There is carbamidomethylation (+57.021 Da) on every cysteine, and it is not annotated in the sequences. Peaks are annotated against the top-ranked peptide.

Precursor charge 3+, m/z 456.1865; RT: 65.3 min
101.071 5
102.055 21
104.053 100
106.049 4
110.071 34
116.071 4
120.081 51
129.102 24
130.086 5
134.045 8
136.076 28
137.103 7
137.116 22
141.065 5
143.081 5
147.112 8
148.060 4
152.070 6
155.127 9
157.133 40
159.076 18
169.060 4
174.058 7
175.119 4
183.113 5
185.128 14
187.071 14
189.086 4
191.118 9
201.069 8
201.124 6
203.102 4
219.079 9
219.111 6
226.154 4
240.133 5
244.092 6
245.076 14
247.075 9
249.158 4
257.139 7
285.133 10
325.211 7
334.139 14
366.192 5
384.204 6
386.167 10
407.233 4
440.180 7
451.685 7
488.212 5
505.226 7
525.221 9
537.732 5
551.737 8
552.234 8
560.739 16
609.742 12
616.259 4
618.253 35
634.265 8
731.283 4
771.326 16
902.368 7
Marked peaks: immonium M (104.05), immonium F (120.08), y10++ (618.25), immonium H (110.07), immonium E (102.06), int. DA-CO (159.08), y9++ (560.74), y6 (771.33), int. DAF (334.14), y2-H2O (245.08), int. DA (187.07), y10-NH3++ (609.74), y6++ (386.17), y8++ (525.22), a2 (219.08), int. AF-CO (191.12), b2 (247.08), y9-H2O++ iso1 (552.23), y1 (134.05), y5 (634.27), y9-H2O++ (551.74), y4 (505.23), y7++ (451.69), y7 (902.37), int. NE (244.09), int. AF (219.11), y5-H2O (616.26)
Rank 1: MDAFMHEKNED, probability 99%
Mods: none
Formula: C56H83N15O21S2
Calculated mass: 1365.5329 Da
Precursor error: +3.5 ppm
Matched intensity: 60%
Backbone bonds with an ion: 8 of 10
Protein: Deoxyhypusine synthase (DHPS, P49366)
Residues: 359-369
Species: Homo sapiens
Residues the ladder does not order: K8-E10

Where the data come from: The biological material was derived from Homo sapiens. Experimental condition: material: prostate tissue (FFPE radical prostatectomy); extract: whole cell protein extract, SAX fractionated; method: Super-SILAC spike-in reference, Q Exactive. The experiment used HCD for fragmentation.